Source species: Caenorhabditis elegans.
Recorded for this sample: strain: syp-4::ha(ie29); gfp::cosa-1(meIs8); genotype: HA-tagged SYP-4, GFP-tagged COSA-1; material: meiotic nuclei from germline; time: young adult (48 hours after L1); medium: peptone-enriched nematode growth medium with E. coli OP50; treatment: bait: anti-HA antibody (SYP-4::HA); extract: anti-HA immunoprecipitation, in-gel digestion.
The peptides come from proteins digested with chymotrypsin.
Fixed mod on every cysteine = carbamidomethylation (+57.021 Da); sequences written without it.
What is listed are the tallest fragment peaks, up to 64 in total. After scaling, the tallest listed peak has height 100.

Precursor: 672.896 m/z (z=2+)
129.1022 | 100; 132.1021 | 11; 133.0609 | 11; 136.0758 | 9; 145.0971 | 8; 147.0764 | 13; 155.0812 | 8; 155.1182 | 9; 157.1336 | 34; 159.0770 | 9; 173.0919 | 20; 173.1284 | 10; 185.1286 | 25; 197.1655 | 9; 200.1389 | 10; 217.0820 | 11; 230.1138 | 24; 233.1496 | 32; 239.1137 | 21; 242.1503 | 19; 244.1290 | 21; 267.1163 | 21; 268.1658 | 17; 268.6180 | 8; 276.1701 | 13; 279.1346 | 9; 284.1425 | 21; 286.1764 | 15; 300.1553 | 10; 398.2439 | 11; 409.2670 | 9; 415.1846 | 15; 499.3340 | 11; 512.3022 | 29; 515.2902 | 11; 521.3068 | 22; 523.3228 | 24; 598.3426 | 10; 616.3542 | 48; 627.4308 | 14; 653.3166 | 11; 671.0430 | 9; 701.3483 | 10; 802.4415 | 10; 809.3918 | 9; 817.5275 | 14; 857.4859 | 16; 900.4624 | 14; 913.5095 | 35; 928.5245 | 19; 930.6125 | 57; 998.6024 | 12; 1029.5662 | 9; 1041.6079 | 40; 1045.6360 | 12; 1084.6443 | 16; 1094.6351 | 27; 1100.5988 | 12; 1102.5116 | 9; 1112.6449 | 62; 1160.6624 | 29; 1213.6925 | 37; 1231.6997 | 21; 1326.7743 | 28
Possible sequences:
#1 LADDIRTKKATL (prob. 99%)
Matched intensity: 56%
Taxon: Caenorhabditis elegans
Measured neutral mass: 1343.777 Da
Termini: one end was not made by the enzyme
Peak assignments: 132.1021 is y1 | 145.0971 is internal-AT-CO | 155.0812 is internal-AT-H2O | 157.1336 is a2 | 173.0919 is internal-AT | 185.1286 is b2 | 200.1389 is internal-KA | 233.1496 is y2 | 286.1764 is y3-H2O | 300.1553 is b3 | 409.2670 is y7^2 | 415.1846 is b4 | 499.3340 is internal-IRTK | 512.3022 is b9-H2O^2 | 521.3068 is b9^2 | 523.3228 is y9^2 | 598.3426 is b11-H2O^2 | 616.3542 is y11^2 | 817.5275 is y7 | 913.5095 is b8 | 930.6125 is y8 | 1041.6079 is b9 | 1045.6360 is y9 | 1084.6443 is a10 | 1094.6351 is b10-H2O | 1112.6449 is b10 | 1160.6624 is y10 | 1213.6925 is b11 | 1231.6997 is y11